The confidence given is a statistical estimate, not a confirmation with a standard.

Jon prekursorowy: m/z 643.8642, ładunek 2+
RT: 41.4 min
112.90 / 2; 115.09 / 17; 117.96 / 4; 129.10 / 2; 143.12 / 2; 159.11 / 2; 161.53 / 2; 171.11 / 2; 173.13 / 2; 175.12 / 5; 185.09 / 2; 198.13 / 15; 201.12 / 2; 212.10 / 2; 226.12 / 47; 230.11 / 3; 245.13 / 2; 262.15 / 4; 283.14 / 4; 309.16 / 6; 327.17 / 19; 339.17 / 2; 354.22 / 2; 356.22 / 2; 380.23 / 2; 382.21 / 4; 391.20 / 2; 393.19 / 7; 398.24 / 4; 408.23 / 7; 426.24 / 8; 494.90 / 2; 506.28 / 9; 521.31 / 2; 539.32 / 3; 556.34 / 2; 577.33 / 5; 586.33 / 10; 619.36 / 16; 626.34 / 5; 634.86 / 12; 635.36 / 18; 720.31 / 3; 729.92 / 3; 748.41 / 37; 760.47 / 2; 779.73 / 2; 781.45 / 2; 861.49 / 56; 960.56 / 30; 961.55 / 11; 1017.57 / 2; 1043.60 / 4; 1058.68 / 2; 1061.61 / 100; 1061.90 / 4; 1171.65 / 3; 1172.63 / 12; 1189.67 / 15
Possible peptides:
1) PQTVIELLMSR, probability 0.99
Molecular formula: C56H99N15O17S | Calculated monoisotopic mass: 1285.7064 Da | Precursor mass error: +5.8 ppm | Cleavages seen: 10 of 10 | Source protein: Indole-3-pyruvate decarboxylase (C3Y92_12130, A0A4P6HMI1) | Position in protein: 2-12 | Residues the ladder does not order: none
Peak annotations: 173.13 int(TV-CO), 175.12 y1, 198.13 a2, 201.12 int(TV), 212.10 int(QT-H2O), 226.12 b2, 230.11 int(QT), 245.13 y2-NH3, 262.15 y2, 309.16 b3-H2O, 327.17 b3, 356.22 int(IEL), 393.19 y3, 398.24 a4, 408.23 b4-H2O, 426.24 b4, 506.28 y4, 521.31 b5-H2O, 539.32 b5, 586.33 y10-H2O++, 619.36 y5, 634.86 p-H2O++, 635.36 p-NH3++, 748.41 y6, 781.45 b7, 861.49 y7, 960.56 y8, 1043.60 y9-H2O, 1061.61 y9, 1171.65 y10-H2O, 1172.63 y10-NH3, 1189.67 y10

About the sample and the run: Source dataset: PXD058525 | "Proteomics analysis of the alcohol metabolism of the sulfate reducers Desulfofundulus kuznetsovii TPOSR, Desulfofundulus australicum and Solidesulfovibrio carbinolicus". Recorded for this sample: material: cells; genotype: wild type; treatment: electron donor: ethanol; dose: 20 mM; medium: sulfate basal medium with cobalt and vitamin B12; time: mid-exponential phase. Cleavage enzyme: trypsin. How were the spectra acquired? On Orbitrap Exploris 480, using HCD.